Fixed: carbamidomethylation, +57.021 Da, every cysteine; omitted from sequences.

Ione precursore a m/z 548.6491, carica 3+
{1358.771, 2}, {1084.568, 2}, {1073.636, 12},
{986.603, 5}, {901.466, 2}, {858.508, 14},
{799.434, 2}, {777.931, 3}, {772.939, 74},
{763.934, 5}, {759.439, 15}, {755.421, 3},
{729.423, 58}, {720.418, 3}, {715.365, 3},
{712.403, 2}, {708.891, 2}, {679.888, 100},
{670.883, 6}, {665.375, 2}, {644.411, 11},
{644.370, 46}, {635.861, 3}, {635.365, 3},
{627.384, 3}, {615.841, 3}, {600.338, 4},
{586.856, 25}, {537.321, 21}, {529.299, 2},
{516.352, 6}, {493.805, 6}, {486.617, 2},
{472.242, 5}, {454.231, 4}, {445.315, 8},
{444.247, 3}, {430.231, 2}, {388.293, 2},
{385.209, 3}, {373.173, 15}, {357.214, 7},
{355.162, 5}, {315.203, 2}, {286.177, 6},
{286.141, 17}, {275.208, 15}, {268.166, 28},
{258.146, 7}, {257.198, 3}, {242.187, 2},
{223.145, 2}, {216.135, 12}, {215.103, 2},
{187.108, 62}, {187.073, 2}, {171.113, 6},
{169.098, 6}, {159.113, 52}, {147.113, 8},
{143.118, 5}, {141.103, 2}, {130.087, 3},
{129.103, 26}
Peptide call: VSVADVSKVDQAGLKK
Assignment confidence: very strong
PTMs: none
Molecular formula: C71H126N20O24
Error: +0.1 ppm
Explained intensity: 95%
Bond coverage: 15 of 15
Neutral mass: 1642.925 Da
Stretches of unproven order: none
Marked peaks:
147.113,y1
275.208,y2
388.293,y3
445.315,y4
516.352,y5
644.411,y6
759.439,y7
858.508,y8
986.603,y9
493.805,y9++
1073.636,y10
537.321,y10++
586.856,y11++
644.370,y12++
1358.771,y13
679.888,y13++
729.423,y14++
486.617,y14+++
772.939,y15++
187.108,b2
286.177,b3
357.214,b4
472.242,b5
129.103,y1-H2O
130.087,y1-NH3
257.198,y2-H2O
627.384,y6-NH3
635.365,y12-H2O++
635.861,y12-NH3++
670.883,y13-H2O++
720.418,y14-H2O++
763.934,y15-H2O++
169.098,b2-H2O
268.166,b3-H2O
454.231,b5-H2O
385.209,b8-NH3++
159.113,a2
444.247,a5
143.118,internal VA-CO
171.113,internal VA
187.073,internal AD
215.103,internal DV
216.135,internal SK
242.187,internal LK
258.146,internal SVA
286.141,internal VAD
315.203,internal VSK
373.173,internal SVAD
430.231,internal DVSK

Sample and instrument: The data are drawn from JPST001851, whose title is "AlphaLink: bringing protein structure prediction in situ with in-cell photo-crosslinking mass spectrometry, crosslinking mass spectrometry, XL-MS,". Organism of origin: Escherichia coli. Sample conditions: run type: fraction series; strain: K12; material: cells; treatment: photo-leucine labelling and in-cell UV crosslinking; dose: 0.75 mM photo-leucine; time: 22 h growth; medium: M9 minimal medium with 0.2% glucose; extract: membrane fraction, crosslinked peptides enriched by SCX and SEC; fraction: SCX20_SEC10. Digestion protease: trypsin. Recorded on Orbitrap Fusion Lumos.